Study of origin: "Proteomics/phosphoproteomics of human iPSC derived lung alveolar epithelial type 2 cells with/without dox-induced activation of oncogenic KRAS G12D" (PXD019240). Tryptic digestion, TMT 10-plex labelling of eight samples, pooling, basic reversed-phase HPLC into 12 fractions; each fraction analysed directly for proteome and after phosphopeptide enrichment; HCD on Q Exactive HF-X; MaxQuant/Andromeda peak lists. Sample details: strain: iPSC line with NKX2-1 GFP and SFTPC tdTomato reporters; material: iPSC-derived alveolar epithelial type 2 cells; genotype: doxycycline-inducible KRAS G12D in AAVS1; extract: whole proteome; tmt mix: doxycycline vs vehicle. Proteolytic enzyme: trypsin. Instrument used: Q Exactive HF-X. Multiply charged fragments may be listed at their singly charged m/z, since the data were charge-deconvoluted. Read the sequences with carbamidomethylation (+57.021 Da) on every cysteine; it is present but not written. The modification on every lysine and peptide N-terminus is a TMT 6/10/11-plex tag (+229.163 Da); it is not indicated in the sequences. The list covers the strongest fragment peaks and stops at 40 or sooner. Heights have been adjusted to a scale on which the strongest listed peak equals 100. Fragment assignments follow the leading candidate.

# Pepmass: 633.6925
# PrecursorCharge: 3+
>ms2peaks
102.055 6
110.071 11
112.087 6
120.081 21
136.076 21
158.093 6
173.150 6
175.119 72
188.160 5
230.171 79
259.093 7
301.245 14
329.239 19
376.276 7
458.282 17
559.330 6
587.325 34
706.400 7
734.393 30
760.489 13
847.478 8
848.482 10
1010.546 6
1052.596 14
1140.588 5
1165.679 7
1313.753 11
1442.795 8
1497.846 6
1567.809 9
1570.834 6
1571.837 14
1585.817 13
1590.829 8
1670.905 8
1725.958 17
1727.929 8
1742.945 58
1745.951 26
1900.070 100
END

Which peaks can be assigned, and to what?
- 175.119: y1
- 760.489: y4
- 1052.596: y6
- 1165.679: y7
- 1570.834: y10
- 329.239: b1
- 458.282: b2
- 587.325: b3
- 734.393: b4
- 847.478: b5
- 1010.546: b6
- 158.093: y1-NH3
- 301.245: a1
- 559.330: a3
- 706.400: a4
- 259.093: EE internal
- 102.055: immonium E
- 112.087: immonium R-NH3
- 120.081: immonium F
- 136.076: immonium Y
- 230.171: intact tag

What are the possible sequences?
- VEEFLYEKLDR (99%)

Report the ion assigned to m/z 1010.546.
m/z 1010.546 = b6; the first 6 residues (VEEFLY), charge 1+.